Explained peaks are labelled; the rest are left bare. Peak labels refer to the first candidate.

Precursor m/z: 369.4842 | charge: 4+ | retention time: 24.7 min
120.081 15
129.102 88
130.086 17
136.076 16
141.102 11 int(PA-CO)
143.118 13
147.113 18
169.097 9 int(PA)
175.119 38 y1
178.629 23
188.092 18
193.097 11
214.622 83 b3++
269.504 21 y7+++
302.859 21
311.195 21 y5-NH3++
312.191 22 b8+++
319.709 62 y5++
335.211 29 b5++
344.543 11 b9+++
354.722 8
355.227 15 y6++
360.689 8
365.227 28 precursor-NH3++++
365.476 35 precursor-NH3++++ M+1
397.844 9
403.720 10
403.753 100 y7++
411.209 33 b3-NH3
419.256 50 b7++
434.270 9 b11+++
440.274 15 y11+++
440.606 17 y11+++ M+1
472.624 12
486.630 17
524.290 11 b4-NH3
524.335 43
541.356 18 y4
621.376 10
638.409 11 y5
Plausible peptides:
#1 RRDLKPAPPLRR (prob. 99%)
Mods: none
Bonds covered: 8 of 11
Measured neutral mass: 1473.908 Da

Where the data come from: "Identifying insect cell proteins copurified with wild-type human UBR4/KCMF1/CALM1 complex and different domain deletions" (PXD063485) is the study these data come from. The sample under study is from Trichoplusia ni. Conditions of this sample: strain: High Five cells; material: purified recombinant human UBR4/KCMF1/CALM1 complex with copurified insect proteins; extract: HisTrap affinity and size-exclusion purification. Protease for the digest: trypsin. Note that the data were acquired on Orbitrap Exploris 480 with HCD fragmentation.